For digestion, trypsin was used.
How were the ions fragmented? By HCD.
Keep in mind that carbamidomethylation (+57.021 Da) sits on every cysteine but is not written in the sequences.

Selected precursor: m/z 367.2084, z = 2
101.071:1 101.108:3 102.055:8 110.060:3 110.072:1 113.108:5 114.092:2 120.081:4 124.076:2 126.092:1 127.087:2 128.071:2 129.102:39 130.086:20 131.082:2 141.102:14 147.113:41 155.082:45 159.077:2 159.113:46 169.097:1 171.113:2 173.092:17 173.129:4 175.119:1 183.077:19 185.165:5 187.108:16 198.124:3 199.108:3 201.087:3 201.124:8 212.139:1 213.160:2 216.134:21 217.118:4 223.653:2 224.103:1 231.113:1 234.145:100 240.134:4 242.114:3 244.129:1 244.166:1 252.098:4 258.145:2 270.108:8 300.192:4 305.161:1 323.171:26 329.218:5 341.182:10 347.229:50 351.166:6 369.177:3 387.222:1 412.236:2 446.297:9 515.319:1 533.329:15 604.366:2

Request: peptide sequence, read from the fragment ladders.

Taking the precursor at m/z 367.2084 with its charge of 2+, we get a neutral mass of 732.402 Da.

The y ions, taken from the C-terminus, build up from water plus a proton (19.018):
y1 147.113: +128.095 = K
y2 234.145: +87.032 = S
y3 347.229: +113.084 = L/I
y4 446.297: +99.068 = V
y5 533.329: +87.032 = S
y6 604.366: +71.037 = A
How far from the last y ion to MH+? 129.04 = E

EASVISK is the matched peptide, and its calculated mass is 732.402 Da. These steps cannot tell L from I.

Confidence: very high
Annotated peaks:
234.145	y2
347.229	y3
159.113	int(SV-CO)
147.113	y1
129.102	y1-H2O
216.134	y2-H2O
130.086	y1-NH3
183.077	b2-H2O
173.092	a2
187.108	int(SV)
533.329	y5
446.297	y4
102.055	a1
201.124	int(IS)
270.108	b3-H2O
329.218	y3-H2O
185.165	int(VI-CO)
173.129	int(IS-CO)
300.192	int(SVI)
217.118	y2-NH3
240.134	int(ASV-H2O)
101.108	imm K
369.177	b4-H2O
201.087	b2
213.160	int(VI)
604.366	y6
159.077	int(AS)
258.145	int(ASV)
131.082	int(AS-CO)
223.653	y4^2+
387.222	int(SVIS)
515.319	y5-H2O
169.097	int(SV-H2O)